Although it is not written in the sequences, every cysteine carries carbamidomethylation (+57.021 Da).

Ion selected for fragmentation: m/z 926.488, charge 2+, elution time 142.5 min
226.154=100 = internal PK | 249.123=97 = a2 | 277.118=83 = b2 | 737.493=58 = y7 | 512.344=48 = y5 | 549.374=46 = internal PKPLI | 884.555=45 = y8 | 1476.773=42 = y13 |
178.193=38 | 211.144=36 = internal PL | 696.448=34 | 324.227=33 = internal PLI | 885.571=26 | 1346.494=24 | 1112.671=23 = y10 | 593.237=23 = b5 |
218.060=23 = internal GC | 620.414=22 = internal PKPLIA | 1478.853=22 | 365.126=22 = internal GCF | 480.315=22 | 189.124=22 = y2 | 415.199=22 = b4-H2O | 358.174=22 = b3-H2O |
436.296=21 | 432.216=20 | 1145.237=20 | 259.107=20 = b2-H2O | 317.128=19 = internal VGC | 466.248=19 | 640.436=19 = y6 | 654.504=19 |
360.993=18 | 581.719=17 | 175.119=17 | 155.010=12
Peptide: EFVGCFIDFPKPLIAV, 99%
Modifications: only the fixed ones
Formula: C90H134N18O22S
Calculated monoisotopic mass: 1850.9641 Da
Bonds covered: 9 of 15
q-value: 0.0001
Organism: Homo sapiens
Termini: one end was not made by the enzyme
Stretches of unproven order: E1-F2, G4-C5, I7-D8, P12-I14, A15-V16

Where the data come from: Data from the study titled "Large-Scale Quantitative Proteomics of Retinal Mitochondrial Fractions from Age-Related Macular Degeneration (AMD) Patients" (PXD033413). Organism of origin: Homo sapiens. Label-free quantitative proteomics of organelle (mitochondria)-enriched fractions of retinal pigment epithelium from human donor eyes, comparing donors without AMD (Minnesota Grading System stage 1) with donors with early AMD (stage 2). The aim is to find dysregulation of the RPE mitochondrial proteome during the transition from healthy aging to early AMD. Experimental condition: material: retinal pigment epithelium, organelle-enriched fraction; clinical group: early AMD (Minnesota Grading System stage 2). Enzymatic digestion was performed using trypsin. Recorded on Orbitrap Fusion Lumos.